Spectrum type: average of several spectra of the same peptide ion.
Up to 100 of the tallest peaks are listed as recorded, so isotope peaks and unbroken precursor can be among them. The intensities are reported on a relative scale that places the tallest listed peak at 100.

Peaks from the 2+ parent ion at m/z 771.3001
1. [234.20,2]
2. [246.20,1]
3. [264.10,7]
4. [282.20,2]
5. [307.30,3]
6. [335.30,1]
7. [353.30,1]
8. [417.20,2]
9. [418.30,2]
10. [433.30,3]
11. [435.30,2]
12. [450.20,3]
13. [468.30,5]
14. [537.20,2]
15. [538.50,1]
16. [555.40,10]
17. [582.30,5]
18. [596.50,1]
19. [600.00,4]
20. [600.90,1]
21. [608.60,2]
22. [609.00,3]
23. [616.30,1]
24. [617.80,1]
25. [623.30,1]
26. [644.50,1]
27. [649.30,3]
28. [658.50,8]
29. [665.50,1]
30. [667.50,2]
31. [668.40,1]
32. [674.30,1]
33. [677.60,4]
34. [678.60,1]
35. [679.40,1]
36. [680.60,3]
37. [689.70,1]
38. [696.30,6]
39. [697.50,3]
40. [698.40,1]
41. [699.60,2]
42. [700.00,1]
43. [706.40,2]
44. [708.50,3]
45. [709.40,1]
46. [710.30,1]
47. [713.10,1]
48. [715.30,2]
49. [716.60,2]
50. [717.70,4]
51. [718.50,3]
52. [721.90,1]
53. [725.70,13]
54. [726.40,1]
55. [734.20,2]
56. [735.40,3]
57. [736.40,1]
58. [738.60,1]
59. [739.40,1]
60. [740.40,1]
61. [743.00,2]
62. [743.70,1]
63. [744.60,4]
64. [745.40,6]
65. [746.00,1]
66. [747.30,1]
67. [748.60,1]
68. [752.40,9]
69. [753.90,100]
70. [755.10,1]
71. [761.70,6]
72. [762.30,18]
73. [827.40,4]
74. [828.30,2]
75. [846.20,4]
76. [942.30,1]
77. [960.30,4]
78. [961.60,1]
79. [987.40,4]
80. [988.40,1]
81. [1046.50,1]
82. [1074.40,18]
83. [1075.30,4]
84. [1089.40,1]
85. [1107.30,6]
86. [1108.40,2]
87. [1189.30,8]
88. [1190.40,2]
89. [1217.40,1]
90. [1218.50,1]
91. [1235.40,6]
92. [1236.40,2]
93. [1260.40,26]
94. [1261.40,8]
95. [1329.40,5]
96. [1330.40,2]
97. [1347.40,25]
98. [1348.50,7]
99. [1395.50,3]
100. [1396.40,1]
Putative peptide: GHSADSC[Carbamidomethyl]MNFQC[Carbamidomethyl]K
Match probability: 0.99
Formula: C60H92N20O22S3
Monoisotopic mass: 1540.5857 Da
Intensity explained: 45%
Fragment matches: y(2)+ at 307.30, y(4)+ at 582.30, y(5)+ at 696.30, y(6)+ at 827.40, y(7)+ at 987.40, y(8)+ at 1074.40, y(9)+ at 1189.30, y(10)+ at 1260.40, y(11)+ at 1347.40, y(12)++ at 743.00, b(5)+ at 468.30, b(6)+ at 555.40, b(7)+ at 715.30, b(8)+ at 846.20, b(9)+ at 960.30, b(10)+ at 1107.30, b(11)+ at 1235.40, b(12)+ at 1395.50, y(3)-NH3+ at 418.30, y(11)-H2O+ at 1329.40, b(3)-H2O+ at 264.10, b(5)-H2O+ at 450.20, parent-H2O++ at 762.30, y(7)+ isotope at 988.40, y(8)+ isotope at 1075.30, b(10)+ isotope at 1108.40, y(9)+ isotope at 1190.40, b(11)+ isotope at 1236.40, y(10)+ isotope at 1261.40, y(11)+ isotope at 1348.50, b(12)+ isotope at 1396.40

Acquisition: Species: Rattus norvegicus. How were the ions fragmented? By CID. Fragment tolerance: 0.5 m/z.